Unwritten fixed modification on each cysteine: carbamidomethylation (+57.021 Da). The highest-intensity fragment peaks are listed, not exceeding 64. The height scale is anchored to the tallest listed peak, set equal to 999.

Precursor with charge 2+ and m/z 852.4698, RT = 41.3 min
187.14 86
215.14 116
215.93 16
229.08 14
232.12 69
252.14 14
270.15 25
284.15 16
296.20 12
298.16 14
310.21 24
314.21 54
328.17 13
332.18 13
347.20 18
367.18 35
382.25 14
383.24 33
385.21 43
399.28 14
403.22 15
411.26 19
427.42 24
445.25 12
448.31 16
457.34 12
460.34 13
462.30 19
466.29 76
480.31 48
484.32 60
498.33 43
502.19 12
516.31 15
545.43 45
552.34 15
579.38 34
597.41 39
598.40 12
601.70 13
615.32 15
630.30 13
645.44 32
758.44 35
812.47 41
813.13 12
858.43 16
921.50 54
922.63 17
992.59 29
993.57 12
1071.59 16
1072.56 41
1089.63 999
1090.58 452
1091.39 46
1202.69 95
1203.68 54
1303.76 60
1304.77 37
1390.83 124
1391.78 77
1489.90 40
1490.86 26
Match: TLVSTLPAYLNALDGR 0.99
Modifications: none
Elemental formula: C76H126N20O24
Theoretical neutral mass: 1702.9254 Da
Bond coverage: 11 of 15
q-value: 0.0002
Measured neutral mass: 1702.925 Da
Labelled peaks: a2 (187.14), b2 (215.14), y2 (232.12), b3 (314.21), y3 (347.20), b4-H2O (383.24), b5-H2O (484.32), y10++ (545.43), b6-H2O (597.41), b6-H2O isotope (598.40), y6 (645.44), y7 (758.44), y8 (921.50), y8 isotope (922.63), y9 (992.59), y9 isotope (993.57), y10-NH3 (1072.56), y10 (1089.63), y10 isotope (1090.58), y11 (1202.69), y11 isotope (1203.68), y12 (1303.76), y12 isotope (1304.77), y13 (1390.83), y13 isotope (1391.78), y14 (1489.90), y14 isotope (1490.86)

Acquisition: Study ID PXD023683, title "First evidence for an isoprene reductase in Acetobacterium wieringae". Recorded for this sample: organism: enrichment culture (Acetobacterium wieringae and Comamonas sp.); material: cells; medium: H2/bicarbonate minimal medium; treatment: isoprene; time: 10 days. For digestion, trypsin was used. Fragmentation by HCD; spectra measured on Orbitrap Fusion Lumos. Low-resolution MS/MS; allow 0.5 m/z on fragment masses.